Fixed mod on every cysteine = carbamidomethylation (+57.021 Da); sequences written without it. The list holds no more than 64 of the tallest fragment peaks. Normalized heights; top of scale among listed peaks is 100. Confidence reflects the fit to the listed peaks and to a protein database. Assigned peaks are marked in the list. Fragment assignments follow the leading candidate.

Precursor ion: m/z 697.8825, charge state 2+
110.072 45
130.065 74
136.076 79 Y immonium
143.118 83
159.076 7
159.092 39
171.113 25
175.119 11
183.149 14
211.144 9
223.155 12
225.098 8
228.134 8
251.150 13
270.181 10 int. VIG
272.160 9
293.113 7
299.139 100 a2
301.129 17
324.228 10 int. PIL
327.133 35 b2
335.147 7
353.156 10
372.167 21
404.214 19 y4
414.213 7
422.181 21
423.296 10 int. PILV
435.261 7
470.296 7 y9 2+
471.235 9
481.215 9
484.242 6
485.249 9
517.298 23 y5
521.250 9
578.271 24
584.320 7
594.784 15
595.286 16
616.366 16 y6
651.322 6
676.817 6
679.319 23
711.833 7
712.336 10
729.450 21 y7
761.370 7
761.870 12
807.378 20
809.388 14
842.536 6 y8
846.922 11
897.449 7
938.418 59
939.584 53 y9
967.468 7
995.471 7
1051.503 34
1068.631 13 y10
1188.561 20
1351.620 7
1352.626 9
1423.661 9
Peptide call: YYEPILVIGAEK, secure, 99%
Mods: none
Chemical formula: C67H103N13O19
Precursor mass error: +0.8 ppm
Share of listed intensity explained: 33%
Protein match: 40s ribosomal protein s16 (A0A0F7SWQ1)
Stretches of unproven order: G9-K12
Apparently also in the isolation window: GLGASHQTGWTGLVAYHIMQTGVSCR (4+, m/z 697.59): b2 171.11, y1 175.12, b3 228.13, y2 335.15, y3 422.18, y4 521.25, y5 578.27, b7 651.32, y6 679.32, y7 807.38, b9 809.39, y8 938.42, b10 995.47, y9 1051.50, y10 1188.56, y11 1351.62

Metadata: Sample species: Phaffia rhodozyma. Experimental condition: strain: CBS 6938; genotype: wild type; material: cells; time: 12 h culture; extract: K-ε-GG ubiquitin remnant peptide enrichment. Cleavage enzyme: trypsin. MS instrument: Q Exactive HF-X | fragmentation: HCD.